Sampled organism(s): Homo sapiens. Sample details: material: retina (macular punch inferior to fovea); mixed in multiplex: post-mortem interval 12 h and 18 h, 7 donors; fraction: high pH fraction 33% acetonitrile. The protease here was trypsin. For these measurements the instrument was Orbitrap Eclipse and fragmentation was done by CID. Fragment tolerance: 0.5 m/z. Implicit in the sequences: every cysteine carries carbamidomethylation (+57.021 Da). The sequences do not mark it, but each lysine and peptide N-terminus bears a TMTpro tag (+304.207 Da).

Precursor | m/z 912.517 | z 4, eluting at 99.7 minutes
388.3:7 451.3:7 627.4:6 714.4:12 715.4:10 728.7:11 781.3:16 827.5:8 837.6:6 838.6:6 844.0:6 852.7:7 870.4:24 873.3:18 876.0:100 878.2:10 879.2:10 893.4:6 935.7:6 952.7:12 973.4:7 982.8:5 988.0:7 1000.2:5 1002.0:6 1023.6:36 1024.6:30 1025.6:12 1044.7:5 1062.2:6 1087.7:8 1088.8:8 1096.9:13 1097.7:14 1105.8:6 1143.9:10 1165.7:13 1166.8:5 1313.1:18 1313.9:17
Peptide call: MQILQAVQTNELAFDNAKPVISPLELR (prob. 0.90)
Monoisotopic mass: 3646.0413 Da; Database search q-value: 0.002; Protein match: Serine/threonine-protein kinase N2 (PKN2, Q16513); Position in protein: 192-218; Taxon: Homo sapiens; Neutral mass: 3646.039 Da
Fragment assignments:
627.4: y5
714.4: y6
728.7: y10(2+)
827.5: y7
873.3: b13(2+)
1023.6: y9
1087.7: b17-18(2+)
1096.9: b17(2+)
1165.7: y18(2+)
1313.1: b18(2+)